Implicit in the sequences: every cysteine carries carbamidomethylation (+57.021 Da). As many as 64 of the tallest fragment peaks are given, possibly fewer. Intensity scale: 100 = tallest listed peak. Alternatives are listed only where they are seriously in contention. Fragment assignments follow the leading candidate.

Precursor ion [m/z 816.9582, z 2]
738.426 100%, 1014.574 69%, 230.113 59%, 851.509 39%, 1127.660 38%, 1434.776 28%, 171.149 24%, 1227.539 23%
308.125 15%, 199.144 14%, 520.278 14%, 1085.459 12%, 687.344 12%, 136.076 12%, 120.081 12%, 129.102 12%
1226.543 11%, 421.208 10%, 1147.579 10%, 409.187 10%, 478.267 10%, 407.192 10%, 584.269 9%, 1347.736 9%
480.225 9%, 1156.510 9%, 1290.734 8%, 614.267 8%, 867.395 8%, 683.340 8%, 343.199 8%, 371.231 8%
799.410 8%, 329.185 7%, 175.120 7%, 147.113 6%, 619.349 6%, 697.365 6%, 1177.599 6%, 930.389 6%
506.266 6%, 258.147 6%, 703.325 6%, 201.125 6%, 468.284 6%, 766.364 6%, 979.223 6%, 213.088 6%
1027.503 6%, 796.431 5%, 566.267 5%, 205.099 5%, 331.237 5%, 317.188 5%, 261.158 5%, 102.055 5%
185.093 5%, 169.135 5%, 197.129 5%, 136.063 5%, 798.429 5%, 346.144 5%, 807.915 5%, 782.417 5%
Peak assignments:
136.076 Imm-Y
171.149 a2
175.120 y1
199.144 b2
308.125 internal SGY
343.199 b4
407.192 internal VSGY
421.208 internal SGYL
478.267 a5
506.266 b5
619.349 b6
738.426 y7
782.417 b7
851.509 y8
1014.574 y9
1127.660 y10
1290.734 b12
1347.736 y12
1434.776 y13
Match: VVSGYLYLPLNAPAR - 0.99
Modifications: none
Calculated mass: 1631.9035 Da
Cleavages seen: 9 of 14
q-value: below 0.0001
Neutral mass: 1631.902 Da
Order taken from the database: P9-A12, P13-A14

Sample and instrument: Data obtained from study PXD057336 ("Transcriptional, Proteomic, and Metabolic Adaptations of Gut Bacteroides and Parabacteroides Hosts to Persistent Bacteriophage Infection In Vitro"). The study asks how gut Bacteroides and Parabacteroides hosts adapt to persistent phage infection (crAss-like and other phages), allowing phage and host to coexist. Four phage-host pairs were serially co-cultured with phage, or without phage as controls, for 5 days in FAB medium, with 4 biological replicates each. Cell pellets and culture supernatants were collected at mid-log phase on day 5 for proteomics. Proteins were digested with trypsin. The mass spectrometer used was Orbitrap Exploris 480, with HCD as the fragmentation method.